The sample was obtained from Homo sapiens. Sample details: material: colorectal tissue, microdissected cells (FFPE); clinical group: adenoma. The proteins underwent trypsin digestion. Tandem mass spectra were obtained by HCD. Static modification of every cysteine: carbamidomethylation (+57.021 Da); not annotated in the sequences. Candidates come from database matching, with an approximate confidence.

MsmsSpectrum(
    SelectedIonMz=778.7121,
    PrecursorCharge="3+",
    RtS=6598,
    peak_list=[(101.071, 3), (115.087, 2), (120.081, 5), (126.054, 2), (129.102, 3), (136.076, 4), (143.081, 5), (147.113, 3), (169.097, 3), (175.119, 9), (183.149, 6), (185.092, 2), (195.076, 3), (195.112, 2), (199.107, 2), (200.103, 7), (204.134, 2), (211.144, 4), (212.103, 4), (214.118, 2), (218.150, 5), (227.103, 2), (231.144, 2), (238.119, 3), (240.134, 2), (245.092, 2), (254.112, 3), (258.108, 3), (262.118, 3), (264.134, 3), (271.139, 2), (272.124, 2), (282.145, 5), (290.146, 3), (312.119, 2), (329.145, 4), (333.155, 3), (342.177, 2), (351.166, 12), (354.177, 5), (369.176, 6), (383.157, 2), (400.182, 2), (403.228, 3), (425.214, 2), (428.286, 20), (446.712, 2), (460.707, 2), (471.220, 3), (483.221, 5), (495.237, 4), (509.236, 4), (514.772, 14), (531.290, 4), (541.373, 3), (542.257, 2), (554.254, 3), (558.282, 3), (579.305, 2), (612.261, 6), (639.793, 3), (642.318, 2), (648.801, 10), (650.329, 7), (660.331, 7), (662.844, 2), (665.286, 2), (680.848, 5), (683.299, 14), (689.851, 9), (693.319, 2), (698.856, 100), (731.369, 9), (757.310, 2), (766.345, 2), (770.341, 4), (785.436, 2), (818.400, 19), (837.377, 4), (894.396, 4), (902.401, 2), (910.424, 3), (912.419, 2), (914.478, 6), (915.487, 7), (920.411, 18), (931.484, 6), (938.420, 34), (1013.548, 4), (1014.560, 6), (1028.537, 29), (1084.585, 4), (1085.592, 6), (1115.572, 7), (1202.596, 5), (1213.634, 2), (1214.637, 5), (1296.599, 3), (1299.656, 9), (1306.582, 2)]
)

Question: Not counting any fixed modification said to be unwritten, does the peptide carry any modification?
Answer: No.

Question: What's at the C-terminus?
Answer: Arginine [R].

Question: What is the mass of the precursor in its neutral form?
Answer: The m/z less the proton mass (1.00728), all multiplied by 3, is 2333.114 Da.

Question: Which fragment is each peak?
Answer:
101.071: imm. Q
169.097: b2
175.119: y1
183.149: internal PL-CO
185.092: internal PS
195.112: internal PP
199.107: internal TP
211.144: internal PL
227.103: internal EP
240.134: b3
254.112: internal PSS-H2O
258.108: internal QE
264.134: internal PPS-H2O
272.124: internal PSS
282.145: internal PPS
290.146: y2
329.145: internal AEQ
354.177: internal PAGQ
369.176: internal PPSS
403.228: y3
425.214: b5
483.221: internal PAGQE
514.772: y9 2+
531.290: y4
554.254: b6
558.282: y10 2+
612.261: internal PAGQEE
642.318: y5-H2O
650.329: y12 2+
660.331: y5
665.286: b7-H2O
683.299: b7
689.851: y13-H2O 2+
698.856: y13 2+
731.369: y6
818.400: y7
837.377: b9
910.424: a10
920.411: b10-H2O
931.484: y8
938.420: b10
1028.537: y9
1115.572: y10
1202.596: y11
1299.656: y12
1306.582: b14

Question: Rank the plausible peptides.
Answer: APAGQEEPGTPPSSPLSAEQLDR
Reliability: very high, 99%
Another precursor seems to contribute: AAAQEAVEEDIPIAK, charge 2, m/z 777.90; its peaks: b2 143.081, y1 147.113, b3 214.118, y2 218.150, b4 342.177, y4 428.286, b5 471.220, y5 541.373, b6 542.257, y7 785.436, y8 914.478, y9 1013.548, y10 1084.585, y11 1213.634